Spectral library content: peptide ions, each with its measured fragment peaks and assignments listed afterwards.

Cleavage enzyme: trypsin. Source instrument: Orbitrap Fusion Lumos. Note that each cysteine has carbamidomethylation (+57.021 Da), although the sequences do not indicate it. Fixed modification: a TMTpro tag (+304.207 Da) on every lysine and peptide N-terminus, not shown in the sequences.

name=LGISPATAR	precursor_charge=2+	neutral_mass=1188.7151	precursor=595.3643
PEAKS
175.119 | 85 [y1];
226.824 | 74;
229.130 | 16 [y2-NH3];
232.177 | 21;
239.095 | 11;
252.134 | 17 [internal-PAT-H2O];
270.145 | 15 [internal-PAT];
285.010 | 19;
287.007 | 11;
299.061 | 17;
305.213 | 44 [cleaved tag];
329.216 | 14;
330.176 | 28 [y3-NH3];
338.221 | 14;
355.070 | 23;
357.068 | 27;
390.304 | 35 [a1];
418.298 | 78 [b1];
451.320 | 16;
455.261 | 25;
475.319 | 63 [b2];
498.266 | 59 [y5-NH3];
515.292 | 62 [y5];
560.409 | 16 [a3];
573.351 | 31;
585.299 | 20 [y6-NH3];
586.359 | 29 [precursor-H2O++];
588.402 | 70 [b3];
602.327 | 43 [y6];
657.421 | 29 [b4-H2O];
675.435 | 169 [b4];
691.392 | 11;
715.411 | 16 [y7];
745.319 | 11;
772.429 | 154 [y8];
843.525 | 45 [b6];
885.512 | 37;
944.574 | 27 [b7];
957.546 | 44;
958.550 | 54;
960.560 | 15;
984.558 | 10;
985.552 | 29;
1011.563 | 87;
1028.584 | 426;
1029.583 | 999;
1033.594 | 227;
1058.579 | 55
Probability: 99%